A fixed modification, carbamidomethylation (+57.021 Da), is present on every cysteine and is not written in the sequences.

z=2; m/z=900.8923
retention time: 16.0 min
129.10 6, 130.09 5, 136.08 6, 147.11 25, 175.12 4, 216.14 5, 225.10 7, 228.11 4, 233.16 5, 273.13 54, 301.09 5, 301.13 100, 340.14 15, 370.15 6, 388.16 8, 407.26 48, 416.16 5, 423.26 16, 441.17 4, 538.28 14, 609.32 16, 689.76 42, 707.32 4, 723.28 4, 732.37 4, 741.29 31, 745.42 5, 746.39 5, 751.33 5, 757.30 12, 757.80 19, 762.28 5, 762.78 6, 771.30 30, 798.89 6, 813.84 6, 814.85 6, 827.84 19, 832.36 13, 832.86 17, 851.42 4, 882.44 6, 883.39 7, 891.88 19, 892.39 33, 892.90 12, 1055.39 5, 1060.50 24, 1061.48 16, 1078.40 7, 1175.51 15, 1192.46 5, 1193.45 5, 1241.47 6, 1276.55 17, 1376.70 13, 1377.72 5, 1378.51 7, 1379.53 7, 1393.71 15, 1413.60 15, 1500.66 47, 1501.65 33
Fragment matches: 129.10 y1-H2O, 130.09 y1-NH3, 136.08 imm. Y, 147.11 y1, 225.10 int SH, 273.13 a2, 301.13 b2, 370.15 b3-H2O, 388.16 b3, 423.26 y3, 538.28 y4, 609.32 y5, 689.76 b12²⁺, 707.32 y12²⁺, 723.28 b6-H2O, 741.29 b6, 746.39 y6, 762.28 b13-H2O²⁺, 762.78 b13-H2O²⁺ 13C, 771.30 b13²⁺, 827.84 b14²⁺, 832.36 y14²⁺, 832.86 y14²⁺ 13C, 882.44 y8-H2O, 891.88 p-H2O²⁺, 892.39 p-NH3²⁺, 1055.39 b9, 1060.50 y9, 1175.51 y10, 1192.46 b10, 1276.55 y11, 1378.51 b12, 1413.60 y12, 1500.66 y13
Rank 1: HYSHTDCPGHADYIK
Confidence in the match: 0.99
Other possibilities: none
Mods: only the fixed ones; Molecular formula: C78H109N23O25S; Theoretical neutral mass: 1799.7686 Da; Backbone bonds with an ion: 12 of 14; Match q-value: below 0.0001; Species: Nasonia vitripennis; Order not shown by the fragments: C7-G9

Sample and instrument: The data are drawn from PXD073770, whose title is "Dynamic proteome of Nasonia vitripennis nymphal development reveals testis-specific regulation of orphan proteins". Organism of origin: Nasonia vitripennis. Cleaved with trypsin. Spectra from Q Exactive HF.